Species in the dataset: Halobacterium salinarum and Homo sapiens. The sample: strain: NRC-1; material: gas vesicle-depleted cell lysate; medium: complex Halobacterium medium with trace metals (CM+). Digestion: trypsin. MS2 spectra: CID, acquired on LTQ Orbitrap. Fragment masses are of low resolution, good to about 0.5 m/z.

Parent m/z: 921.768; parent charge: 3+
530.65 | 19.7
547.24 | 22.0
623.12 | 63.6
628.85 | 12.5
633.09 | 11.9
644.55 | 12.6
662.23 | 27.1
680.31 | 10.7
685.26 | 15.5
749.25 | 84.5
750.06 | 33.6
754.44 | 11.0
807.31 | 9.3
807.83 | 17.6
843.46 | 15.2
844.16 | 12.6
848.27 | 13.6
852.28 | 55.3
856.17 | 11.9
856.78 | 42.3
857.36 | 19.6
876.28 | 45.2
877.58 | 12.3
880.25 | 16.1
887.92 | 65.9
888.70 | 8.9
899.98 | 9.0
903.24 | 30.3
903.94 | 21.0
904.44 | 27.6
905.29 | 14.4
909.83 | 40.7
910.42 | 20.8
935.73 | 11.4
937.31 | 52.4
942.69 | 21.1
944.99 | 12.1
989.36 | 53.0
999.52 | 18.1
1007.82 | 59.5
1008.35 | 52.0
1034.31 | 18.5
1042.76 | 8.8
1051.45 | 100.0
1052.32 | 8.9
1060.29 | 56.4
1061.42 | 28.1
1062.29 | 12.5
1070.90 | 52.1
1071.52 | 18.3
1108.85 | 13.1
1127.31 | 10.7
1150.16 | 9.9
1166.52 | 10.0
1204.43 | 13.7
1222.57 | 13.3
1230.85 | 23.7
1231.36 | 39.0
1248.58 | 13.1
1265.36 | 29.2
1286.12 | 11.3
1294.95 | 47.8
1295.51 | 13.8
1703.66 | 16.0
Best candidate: AHGDEIPGVIAPVIEDVNGMSDDEQR
How sure: very strong
Also possible: nothing close
Molecular formula: C115H183N33O44S
Intensity explained: 68%
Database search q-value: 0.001
Protein: Glutamate--tRNA ligase (gltX, Q9HQI1)
Order not shown by the fragments: A1-E5, P7-V9, P12-V13
Identified fragments:
y4 547.24
y5 662.23
y6 749.25
y7 880.25
y8 937.31
y10 1150.16
y11 1265.36
y13^2+ 754.44
y15 1703.66
y15^2+ 852.28
y16^2+ 887.92
y20^2+ 1070.90
y21^2+ 1127.31
b6 623.12
b9 876.28
b10 989.36
b11 1060.29
b11^2+ 530.65
b13^2+ 628.85
b14^2+ 685.26
b16^2+ 807.83
b17^2+ 856.78
b19^2+ 942.69
b20^2+ 1007.82
b22^2+ 1108.85
b23^2+ 1166.52
b24^2+ 1231.36
b25^2+ 1294.95
y9-NH3 1034.31
y15-H2O^2+ 843.46
b25-H2O^2+ 1286.12
y9 or b21^2+ 1051.45
b11 isotope 1061.42